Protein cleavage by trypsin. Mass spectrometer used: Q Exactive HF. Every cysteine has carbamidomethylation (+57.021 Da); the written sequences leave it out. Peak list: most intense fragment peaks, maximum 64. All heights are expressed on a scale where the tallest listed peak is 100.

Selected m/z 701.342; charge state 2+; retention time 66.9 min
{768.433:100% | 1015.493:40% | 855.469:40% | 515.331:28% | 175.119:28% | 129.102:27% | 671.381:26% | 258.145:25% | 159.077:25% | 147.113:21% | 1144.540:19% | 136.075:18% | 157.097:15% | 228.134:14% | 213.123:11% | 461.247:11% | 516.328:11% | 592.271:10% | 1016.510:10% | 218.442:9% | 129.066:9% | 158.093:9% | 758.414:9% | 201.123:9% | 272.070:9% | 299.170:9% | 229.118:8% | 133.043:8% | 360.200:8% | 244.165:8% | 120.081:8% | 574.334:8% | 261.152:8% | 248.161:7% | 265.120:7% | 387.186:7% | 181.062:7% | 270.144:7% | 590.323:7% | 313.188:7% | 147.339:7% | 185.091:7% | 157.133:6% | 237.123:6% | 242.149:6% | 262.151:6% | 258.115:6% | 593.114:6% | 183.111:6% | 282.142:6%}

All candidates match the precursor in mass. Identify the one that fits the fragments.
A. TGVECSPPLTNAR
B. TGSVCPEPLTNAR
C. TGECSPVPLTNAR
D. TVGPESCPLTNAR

TGVECSPPLTNAR, labeled A. Matched ions (b and y): 12 for A, 6 for B, 6 for C and 8 for D.

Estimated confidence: 0.99
Labelled peaks:
m/z 129.102: internal GV-CO
m/z 133.043: C(cam) immonium
m/z 157.097: internal GV
m/z 158.093: y(1)-NH3+
m/z 159.077: b(2)+
m/z 175.119: y(1)+
m/z 185.091: internal SP
m/z 201.123: internal VE-CO
m/z 229.118: internal VE
m/z 258.145: b(3)+
m/z 282.142: internal SPP
m/z 360.200: y(3)+
m/z 387.186: b(4)+
m/z 461.247: y(4)+
m/z 574.334: y(5)+
m/z 671.381: y(6)+
m/z 768.433: y(7)+
m/z 855.469: y(8)+
m/z 1015.493: y(9)+
m/z 1144.540: y(10)+